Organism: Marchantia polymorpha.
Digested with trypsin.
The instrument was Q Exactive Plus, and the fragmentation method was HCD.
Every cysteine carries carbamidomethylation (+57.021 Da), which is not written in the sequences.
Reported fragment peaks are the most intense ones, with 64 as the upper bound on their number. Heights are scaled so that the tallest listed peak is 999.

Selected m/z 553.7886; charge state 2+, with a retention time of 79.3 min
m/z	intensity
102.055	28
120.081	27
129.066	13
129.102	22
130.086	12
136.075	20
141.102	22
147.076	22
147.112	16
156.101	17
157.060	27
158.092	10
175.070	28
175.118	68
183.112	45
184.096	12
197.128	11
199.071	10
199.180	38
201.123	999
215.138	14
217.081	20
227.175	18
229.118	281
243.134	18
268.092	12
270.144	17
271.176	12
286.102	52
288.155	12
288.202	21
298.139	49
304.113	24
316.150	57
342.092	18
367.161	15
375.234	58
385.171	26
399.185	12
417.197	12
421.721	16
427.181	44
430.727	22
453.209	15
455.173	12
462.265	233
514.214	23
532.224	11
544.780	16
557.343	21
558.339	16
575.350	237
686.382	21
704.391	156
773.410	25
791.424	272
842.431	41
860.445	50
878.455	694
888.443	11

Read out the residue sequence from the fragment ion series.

Taking the precursor at m/z 553.7886 with its charge of 2+, we get a neutral mass of 1105.563 Da.

y ladder from the C-terminus, baseline water + proton = 19.018:
y1 175.118: +156.100 = R
y2 288.202: +113.084 = L/I
y3 375.234: +87.032 = S
y4 462.265: +87.031 = S
y5 575.350: +113.085 = L/I
y6 704.391: +129.041 = E
y7 791.424: +87.033 = S
y8 878.455: +87.031 = S
Delta (MH+ - last y): 228.11 = a mass that would fit D + L/I, or E + V

b fragments, read from the N-terminus, starting with one proton (1.007):
b2 229.118: +228.111 = a mass that would fit D + L/I, or E + V, or M + P
b3 316.150: +87.032 = S
b5 532.224: +216.074 = a mass that would fit D + T, or E + S

Sequence with mass gaps: <228.111>SSELSSLR. Read L as L or I.

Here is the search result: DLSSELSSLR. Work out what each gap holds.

DL accounts for the 228.111 gap (calc. 228.111).
The peptide's calculated mass is 1105.562 Da.

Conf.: 99%
Identified fragments:
102.055,imm(E)
147.076,internal SS-CO
157.060,internal SS-H2O
158.092,y1-NH3+
175.070,internal SS
175.118,y1+
199.071,internal SE-H2O
201.123,a2+
215.138,internal EL-CO
217.081,internal SE
229.118,b2+
243.134,internal EL
271.176,y2-NH3+
286.102,internal SSE-H2O
288.155,a3+
288.202,y2+
298.139,b3-H2O+
304.113,internal SSE
316.150,b3+
375.234,y3+
385.171,b4-H2O+
417.197,internal LSSE
430.727,y8-H2O++
462.265,y4+
514.214,b5-H2O+
532.224,b5+
544.780,parent-H2O++
557.343,y5-H2O+
575.350,y5+
686.382,y6-H2O+
704.391,y6+
773.410,y7-H2O+
791.424,y7+
860.445,y8-H2O+
878.455,y8+